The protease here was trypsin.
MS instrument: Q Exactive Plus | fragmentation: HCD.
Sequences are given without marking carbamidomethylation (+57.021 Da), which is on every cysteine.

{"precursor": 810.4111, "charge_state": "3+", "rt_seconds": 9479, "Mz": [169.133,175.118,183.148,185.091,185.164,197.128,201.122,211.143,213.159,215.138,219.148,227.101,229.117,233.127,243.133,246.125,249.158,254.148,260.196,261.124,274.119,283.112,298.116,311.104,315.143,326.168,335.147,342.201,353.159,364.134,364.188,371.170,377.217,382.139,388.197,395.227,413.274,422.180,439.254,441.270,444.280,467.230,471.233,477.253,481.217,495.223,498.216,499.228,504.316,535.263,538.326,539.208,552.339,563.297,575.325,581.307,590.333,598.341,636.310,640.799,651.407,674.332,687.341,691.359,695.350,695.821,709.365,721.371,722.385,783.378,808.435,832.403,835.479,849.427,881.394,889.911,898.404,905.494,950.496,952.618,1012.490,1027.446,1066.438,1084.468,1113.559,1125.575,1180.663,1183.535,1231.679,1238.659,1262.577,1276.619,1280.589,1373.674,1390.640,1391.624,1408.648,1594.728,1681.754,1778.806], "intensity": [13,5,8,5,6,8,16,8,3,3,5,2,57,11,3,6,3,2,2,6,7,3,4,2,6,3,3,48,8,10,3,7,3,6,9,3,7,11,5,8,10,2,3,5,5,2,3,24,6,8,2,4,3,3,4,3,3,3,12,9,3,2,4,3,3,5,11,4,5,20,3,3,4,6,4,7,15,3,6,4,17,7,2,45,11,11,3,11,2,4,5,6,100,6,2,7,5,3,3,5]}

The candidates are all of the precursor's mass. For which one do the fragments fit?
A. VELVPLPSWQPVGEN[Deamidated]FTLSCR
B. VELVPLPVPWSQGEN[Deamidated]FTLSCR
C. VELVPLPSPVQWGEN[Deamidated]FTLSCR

Answer: A

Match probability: 0.99
Fragment ions:
169.133  internal VP-CO
175.118  y1
183.148  internal PL-CO
185.091  internal PS
185.164  internal LV-CO
197.128  internal VP
201.122  a2
211.143  internal PL
213.159  internal LV
215.138  internal TL
229.117  b2
243.133  internal EL
254.148  internal PVG
274.119  internal SW
315.143  internal WQ
335.147  y2
342.201  b3
353.159  internal PSW-H2O
371.170  internal PSW
395.227  internal PLPS
413.274  a4
422.180  y3
439.254  internal ELVP
441.270  b4
498.216  internal PVGEN[Deamidated]
499.228  internal PSWQ
535.263  y4
538.326  b5
581.307  internal PLPSW
636.310  y5
640.799  y11^2
651.407  b6
695.350  internal PSWQPV
695.821  y12-H2O^2
709.365  internal PLPSWQ
783.378  y6
889.911  y15^2
898.404  y7
1027.446  y8
1084.468  y9
1183.535  y10
1262.577  y11-H2O
1280.589  y11
1390.640  y12-H2O
1391.624  y12-NH3
1408.648  y12
1594.728  y13
1681.754  y14
1778.806  y15